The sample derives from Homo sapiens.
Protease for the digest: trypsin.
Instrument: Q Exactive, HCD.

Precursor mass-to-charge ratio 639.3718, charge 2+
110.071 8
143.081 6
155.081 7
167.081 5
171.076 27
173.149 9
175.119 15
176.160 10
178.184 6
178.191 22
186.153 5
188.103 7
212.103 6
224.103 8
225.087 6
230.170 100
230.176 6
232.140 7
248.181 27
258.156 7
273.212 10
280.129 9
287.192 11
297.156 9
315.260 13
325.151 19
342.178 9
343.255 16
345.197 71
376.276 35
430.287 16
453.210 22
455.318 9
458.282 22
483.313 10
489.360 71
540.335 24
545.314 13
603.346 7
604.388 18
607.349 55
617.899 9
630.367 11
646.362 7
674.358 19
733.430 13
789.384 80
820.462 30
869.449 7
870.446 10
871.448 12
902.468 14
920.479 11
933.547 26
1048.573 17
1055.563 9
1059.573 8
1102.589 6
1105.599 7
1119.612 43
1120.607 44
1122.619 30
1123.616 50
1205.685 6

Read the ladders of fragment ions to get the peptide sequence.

Precursor record: m/z 639.3718 | charge 2+ | neutral mass 1276.729 Da.

Beginning at water plus a proton (19.018), read the y ions from the C-terminus:
y1 376.276: +357.258 = K(+229.16)
y2 489.360: +113.084 = L/I
y3 604.388: +115.028 = D
y4 733.430: +129.042 = E
y5 820.462: +87.032 = S
y6 933.547: +113.085 = L/I
How far from the last y ion to MH+? 344.19 = D with the terminal +229.16

b ladder from the N-terminus, baseline proton = 1.007:
b1 345.197: +344.190 = D with the terminal +229.16
b2 458.282: +113.085 = L/I
b3 545.314: +87.032 = S
b4 674.358: +129.044 = E
b5 789.384: +115.026 = D
b6 902.468: +113.084 = L/I
MH+ - H2O - last b ion: 357.26 = K(+229.16)

The matching sequence is [TMT6plex]-DISEDLK[TMT6plex], which has a calculated mass of 1276.728 Da. Telling L from I takes more than these masses.

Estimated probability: 85%
Runners-up: [TMT6plex]-DISEDIK[TMT6plex] 15%
What each peak is under the best match:
376.276 → y(1)
489.360 → y(2)
604.388 → y(3)
733.430 → y(4)
820.462 → y(5)
933.547 → y(6)
345.197 → b(1)
458.282 → b(2)
545.314 → b(3)
674.358 → b(4)
789.384 → b(5)
902.468 → b(6)
430.287 → a(2)
646.362 → a(4)
630.367 → parent-H2O++
230.170 → intact tag